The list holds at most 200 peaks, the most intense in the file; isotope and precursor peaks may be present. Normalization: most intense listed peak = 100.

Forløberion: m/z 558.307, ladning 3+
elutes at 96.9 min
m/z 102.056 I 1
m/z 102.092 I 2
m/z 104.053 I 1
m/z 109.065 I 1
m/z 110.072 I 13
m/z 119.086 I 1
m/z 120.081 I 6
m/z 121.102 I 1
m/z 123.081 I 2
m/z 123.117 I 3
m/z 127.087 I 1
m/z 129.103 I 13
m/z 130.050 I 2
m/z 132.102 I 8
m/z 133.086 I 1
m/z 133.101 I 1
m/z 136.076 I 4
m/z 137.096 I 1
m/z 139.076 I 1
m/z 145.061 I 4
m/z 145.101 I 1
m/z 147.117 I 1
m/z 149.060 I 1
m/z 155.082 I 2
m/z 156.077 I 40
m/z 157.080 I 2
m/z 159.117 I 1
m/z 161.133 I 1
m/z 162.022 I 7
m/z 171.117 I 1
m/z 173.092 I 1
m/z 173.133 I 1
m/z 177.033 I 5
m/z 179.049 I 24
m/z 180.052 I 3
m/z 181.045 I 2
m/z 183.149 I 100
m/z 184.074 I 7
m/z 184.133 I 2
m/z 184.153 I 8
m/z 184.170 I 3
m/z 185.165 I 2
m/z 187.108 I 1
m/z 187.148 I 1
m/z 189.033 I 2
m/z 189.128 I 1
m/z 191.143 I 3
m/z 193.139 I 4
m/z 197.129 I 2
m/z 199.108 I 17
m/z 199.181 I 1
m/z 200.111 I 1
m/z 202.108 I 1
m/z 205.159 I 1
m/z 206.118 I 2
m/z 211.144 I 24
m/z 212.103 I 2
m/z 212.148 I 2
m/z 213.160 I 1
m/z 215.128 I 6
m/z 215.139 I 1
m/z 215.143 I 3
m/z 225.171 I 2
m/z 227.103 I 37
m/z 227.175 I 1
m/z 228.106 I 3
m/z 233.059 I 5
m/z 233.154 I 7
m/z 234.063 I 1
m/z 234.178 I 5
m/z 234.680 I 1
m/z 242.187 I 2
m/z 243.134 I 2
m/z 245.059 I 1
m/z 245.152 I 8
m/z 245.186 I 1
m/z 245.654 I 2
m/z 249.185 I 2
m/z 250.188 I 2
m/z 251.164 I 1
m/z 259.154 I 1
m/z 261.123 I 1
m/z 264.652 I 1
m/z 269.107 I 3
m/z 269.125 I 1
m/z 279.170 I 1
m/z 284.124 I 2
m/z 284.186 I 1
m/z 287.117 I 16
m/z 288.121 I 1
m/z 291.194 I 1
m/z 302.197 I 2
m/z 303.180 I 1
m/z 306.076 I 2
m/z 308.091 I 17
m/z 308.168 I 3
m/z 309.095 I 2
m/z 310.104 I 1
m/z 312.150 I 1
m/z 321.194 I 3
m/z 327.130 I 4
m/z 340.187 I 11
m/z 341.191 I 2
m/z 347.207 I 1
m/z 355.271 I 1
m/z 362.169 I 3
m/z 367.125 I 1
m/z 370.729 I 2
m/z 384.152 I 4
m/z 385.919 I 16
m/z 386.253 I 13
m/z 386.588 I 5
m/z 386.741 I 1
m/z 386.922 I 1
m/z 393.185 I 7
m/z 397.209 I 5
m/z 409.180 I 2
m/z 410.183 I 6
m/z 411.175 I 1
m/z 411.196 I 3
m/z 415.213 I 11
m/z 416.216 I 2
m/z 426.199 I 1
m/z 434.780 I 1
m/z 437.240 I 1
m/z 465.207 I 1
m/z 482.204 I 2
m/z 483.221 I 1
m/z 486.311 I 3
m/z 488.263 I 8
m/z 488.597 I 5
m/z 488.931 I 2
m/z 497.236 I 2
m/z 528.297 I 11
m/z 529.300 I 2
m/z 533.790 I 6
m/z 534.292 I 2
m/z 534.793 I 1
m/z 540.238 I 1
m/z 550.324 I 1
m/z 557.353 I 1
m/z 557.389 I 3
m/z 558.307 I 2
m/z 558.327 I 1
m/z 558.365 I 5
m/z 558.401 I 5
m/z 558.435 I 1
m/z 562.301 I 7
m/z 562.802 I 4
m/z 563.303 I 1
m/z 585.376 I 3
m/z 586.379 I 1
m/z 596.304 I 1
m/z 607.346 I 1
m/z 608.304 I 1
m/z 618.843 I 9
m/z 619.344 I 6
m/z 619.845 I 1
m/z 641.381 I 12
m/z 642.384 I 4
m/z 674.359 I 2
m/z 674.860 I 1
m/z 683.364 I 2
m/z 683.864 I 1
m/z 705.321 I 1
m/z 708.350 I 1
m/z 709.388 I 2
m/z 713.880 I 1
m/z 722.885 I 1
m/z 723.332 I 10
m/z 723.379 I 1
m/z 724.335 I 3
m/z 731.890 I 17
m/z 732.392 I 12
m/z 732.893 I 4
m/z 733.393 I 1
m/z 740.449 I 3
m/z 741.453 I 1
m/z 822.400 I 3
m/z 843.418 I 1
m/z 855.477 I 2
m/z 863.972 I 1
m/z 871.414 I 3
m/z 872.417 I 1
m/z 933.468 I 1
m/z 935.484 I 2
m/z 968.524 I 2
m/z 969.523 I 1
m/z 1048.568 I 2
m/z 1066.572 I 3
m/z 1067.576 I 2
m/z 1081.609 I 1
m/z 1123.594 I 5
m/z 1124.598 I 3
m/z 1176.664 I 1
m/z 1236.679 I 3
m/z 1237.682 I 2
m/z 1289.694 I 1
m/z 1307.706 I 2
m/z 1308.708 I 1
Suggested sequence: PIPELGPNDVLLKMH 0.99
Formula: C76H125N19O21S
Intensity explained: 59%
Protein's organism: Mus musculus
Stretches of unproven order: P1-I2, P7-N8
Fragment assignments:
| m/z | ion |
|---|---|
| 102.056 | Imm-E |
| 104.053 | Imm-M |
| 110.072 | Imm-H |
| 127.087 | internal GP-CO |
| 155.082 | internal GP |
| 156.077 | y_1 |
| 157.080 | y_1 13C |
| 183.149 | a_2 |
| 184.153 | a_2 13C |
| 185.165 | internal VL-CO |
| 199.108 | internal PE-CO |
| 199.181 | internal LL-CO |
| 200.111 | internal PE-CO 13C |
| 211.144 | b_2 |
| 212.103 | internal PN |
| 212.148 | b_2 13C |
| 213.160 | internal VL |
| 215.139 | internal EL-CO |
| 227.103 | internal PE |
| 227.175 | internal LL |
| 228.106 | internal PE 13C |
| 242.187 | internal LK |
| 243.134 | internal EL |
| 264.652 | y_4^2 |
| 269.107 | y_2-H2O |
| 269.125 | internal GPN |
| 287.117 | y_2 |
| 288.121 | y_2 13C |
| 321.194 | y_5^2 |
| 327.130 | internal PND |
| 340.187 | internal IPE |
| 341.191 | internal IPE 13C |
| 355.271 | internal LLK |
| 370.729 | y_6^2 |
| 384.152 | internal GPND |
| 397.209 | internal PELG |
| 415.213 | y_3 |
| 416.216 | y_3 13C |
| 426.199 | internal PNDV |
| 437.240 | b_4 |
| 486.311 | internal LLKM |
| 488.263 | y_13^3 |
| 488.597 | y_13^3 13C |
| 488.931 | y_13^3 13C2 |
| 528.297 | y_4 |
| 529.300 | y_4 13C |
| 533.790 | y_9^2 |
| 534.292 | y_9^2 13C |
| 534.793 | y_9^2 13C2 |
| 550.324 | b_5 |
| 558.307 | prec^3 |
| 562.301 | y_10^2 |
| 562.802 | y_10^2 13C |
| 563.303 | y_10^2 13C2 |
| 607.346 | b_6 |
| 608.304 | internal PELGPN |
| 618.843 | y_11^2 |
| 619.344 | y_11^2 13C |
| 619.845 | y_11^2 13C2 |
| 641.381 | y_5 |
| 642.384 | y_5 13C |
| 674.359 | y_12-H2O^2 |
| 674.860 | y_12-H2O^2 13C |
| 683.364 | y_12^2 |
| 683.864 | y_12^2 13C |
| 722.885 | y_13-H2O^2 |
| 723.379 | y_13-NH3^2 |
| 731.890 | y_13^2 |
| 732.392 | y_13^2 13C |
| 732.893 | y_13^2 13C2 |
| 733.393 | y_13^2 13C3 |
| 740.449 | y_6 |
| 741.453 | y_6 13C |
| 855.477 | y_7 |
| 933.468 | b_9 |
| 1048.568 | y_9-H2O |
| 1066.572 | y_9 |
| 1067.576 | y_9 13C |
| 1123.594 | y_10 |
| 1124.598 | y_10 13C |
| 1236.679 | y_11 |
| 1237.682 | y_11 13C |

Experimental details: Source species: Mus musculus. Heat-stabilized tissue extracted with 0.5% acetic acid or 6 M urea, 10 kDa MWCO filtration, C8 StageTips, no reduction/alkylation; nano-LC C18 160 min gradient on Q Exactive/QE HF, top6 HCD DDA. Enzyme: none (no digestion step). Fragmentation = HCD.